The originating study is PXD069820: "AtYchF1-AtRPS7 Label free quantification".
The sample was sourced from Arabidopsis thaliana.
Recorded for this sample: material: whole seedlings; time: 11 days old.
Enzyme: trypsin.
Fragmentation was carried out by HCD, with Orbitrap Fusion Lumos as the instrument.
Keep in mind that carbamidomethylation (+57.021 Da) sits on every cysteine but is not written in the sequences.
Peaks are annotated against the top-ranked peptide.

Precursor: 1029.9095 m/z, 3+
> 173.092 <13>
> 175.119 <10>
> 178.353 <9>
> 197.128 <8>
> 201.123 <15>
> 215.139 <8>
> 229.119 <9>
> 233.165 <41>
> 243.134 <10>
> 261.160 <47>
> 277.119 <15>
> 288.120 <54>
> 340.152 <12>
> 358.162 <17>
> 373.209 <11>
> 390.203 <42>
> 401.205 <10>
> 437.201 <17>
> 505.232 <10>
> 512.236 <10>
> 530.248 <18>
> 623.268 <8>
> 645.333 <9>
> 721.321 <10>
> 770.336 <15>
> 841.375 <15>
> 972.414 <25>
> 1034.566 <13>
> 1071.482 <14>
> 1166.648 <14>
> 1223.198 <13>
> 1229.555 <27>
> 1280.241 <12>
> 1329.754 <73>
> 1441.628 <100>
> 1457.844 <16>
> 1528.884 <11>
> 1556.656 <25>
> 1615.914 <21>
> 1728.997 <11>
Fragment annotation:
  175.119 y1 +R
  645.333 y5
  1034.566 y8 +YLI
  1329.754 y11 +PVV
  1457.844 y12 +K
  1528.884 y13 +A
  1615.914 y14 +S
  1728.997 y15 +L
  1166.648 y20 2+
  1223.198 y21 2+ +L
  173.092 b2 +TA
  288.120 b3 +D
  401.205 b4 +I
  530.248 b5 +E
  512.236 b5-H2O
  373.209 a4
  340.152 int DIE-H2O
  358.162 int DIE
Ranking:
1) TADIEILNTFQLLSAKPVVYLINLNER (0.99)
Mods: none
Calculated monoisotopic mass: 3086.7016 Da
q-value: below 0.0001
Another precursor seems to contribute: LFEIDPDGTVMAFADMMR (2+, m/z 1029.97): b2 261.160, b3 390.203, y3 437.201, y5 623.268, y6 770.336, y7 841.375, y8 972.414, y9 1071.482, y11 1229.555, y13 1441.628, y14 1556.656